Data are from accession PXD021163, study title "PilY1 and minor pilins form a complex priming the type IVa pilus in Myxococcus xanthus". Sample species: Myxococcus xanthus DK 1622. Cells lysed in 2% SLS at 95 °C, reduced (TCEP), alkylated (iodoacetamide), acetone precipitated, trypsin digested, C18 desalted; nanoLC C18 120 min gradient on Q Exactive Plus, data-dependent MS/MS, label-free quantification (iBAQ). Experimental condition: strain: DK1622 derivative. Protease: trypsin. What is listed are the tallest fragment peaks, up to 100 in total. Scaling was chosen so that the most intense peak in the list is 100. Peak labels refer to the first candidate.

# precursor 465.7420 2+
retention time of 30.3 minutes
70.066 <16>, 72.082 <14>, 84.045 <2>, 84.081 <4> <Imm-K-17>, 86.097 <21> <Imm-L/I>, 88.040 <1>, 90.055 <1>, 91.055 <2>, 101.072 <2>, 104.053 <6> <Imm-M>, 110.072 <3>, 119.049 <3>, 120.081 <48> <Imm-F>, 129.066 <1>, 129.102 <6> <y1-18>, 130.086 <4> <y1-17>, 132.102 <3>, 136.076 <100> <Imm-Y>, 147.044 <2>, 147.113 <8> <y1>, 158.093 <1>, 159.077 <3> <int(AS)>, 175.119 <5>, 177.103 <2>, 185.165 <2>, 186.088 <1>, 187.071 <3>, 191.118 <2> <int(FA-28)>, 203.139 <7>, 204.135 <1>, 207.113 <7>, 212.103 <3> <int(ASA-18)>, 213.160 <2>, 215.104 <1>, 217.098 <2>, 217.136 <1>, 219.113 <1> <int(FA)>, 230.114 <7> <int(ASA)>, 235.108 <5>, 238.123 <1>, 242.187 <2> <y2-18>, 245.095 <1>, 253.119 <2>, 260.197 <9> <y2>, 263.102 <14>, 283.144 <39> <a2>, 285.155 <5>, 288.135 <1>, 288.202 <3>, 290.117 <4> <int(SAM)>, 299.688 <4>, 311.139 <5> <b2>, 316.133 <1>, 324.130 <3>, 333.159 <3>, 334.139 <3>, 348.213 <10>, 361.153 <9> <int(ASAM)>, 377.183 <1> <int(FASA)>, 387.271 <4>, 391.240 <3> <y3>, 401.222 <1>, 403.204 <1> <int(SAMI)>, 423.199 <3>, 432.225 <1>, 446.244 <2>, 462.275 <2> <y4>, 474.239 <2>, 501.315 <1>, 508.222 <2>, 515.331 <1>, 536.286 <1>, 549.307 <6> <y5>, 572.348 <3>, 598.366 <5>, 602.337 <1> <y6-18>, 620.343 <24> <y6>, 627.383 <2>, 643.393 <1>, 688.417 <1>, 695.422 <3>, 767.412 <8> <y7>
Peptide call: YFASAMIK (confidence 99%)
Modified residues: none
Formula: C44H67N9O11S
Explained intensity: 65%
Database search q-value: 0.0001
Residues whose order the peaks leave open: none